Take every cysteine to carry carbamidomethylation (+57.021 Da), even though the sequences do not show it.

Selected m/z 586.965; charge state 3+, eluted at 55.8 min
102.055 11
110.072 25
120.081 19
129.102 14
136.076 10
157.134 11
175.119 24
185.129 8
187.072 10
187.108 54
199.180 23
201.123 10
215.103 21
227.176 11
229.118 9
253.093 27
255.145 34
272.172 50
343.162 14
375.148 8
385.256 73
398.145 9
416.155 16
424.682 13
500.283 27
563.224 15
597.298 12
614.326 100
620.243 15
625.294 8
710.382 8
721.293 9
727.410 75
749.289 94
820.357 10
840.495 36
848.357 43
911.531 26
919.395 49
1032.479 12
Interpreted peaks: 175.119 y1 +R; 272.172 y2 +P; 385.256 y3 +L; 500.283 y4 +D; 614.326 y5 +N; 727.410 y6 +L; 840.495 y7 +L; 911.531 y8 +A; 253.093 b2 +HD; 416.155 b3 +Y; 563.224 b4 +F; 620.243 b5 +G; 749.289 b6 +E; 375.148 b6^2; 848.357 b7 +V; 424.682 b7^2; 919.395 b8 +A; 1032.479 b9 +L; 255.145 y2-17; 597.298 y5-17; 710.382 y6-17; 398.145 b3-18; 721.293 a6; 820.357 a7; 157.134 int AL-28; 185.129 int AL; 187.072 int GE; 199.180 int LL-28; 201.123 int EV-28; 227.176 int LL; 229.118 int EV; 343.162 int LND; 102.055 imm(E); 110.072 imm(H); 120.081 imm(F); 136.076 imm(Y)
ID: HDYFGEVALLNDLPR, very strong, 99%
Calculated monoisotopic mass: 1757.8737 Da | Intensity explained: 91% | Backbone bonds with an ion: 13 of 14 | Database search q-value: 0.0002 | Protein match: cAMP-dependent protein kinase regulatory subunit (BCY1, P07278) | Protein positions: 363-377 | Taxon: Saccharomyces cerevisiae | Observed mass: 1757.873 Da | Peptide ends: one end was not made by the enzyme | Order taken from the database: H1-D2

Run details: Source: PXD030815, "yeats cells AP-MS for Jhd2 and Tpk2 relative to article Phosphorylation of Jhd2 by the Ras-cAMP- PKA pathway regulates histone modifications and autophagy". The analysed material came from Saccharomyces cerevisiae. Sample details: material: affinity-purified protein complexes from cell lysate; medium: YPD rich medium; time: grown to OD600 1.0; extract: anti-FLAG or IgG bead affinity purification, on-bead trypsin digest. The enzyme used for digestion was trypsin. Fragment spectra were generated by HCD and measured on Q Exactive HF.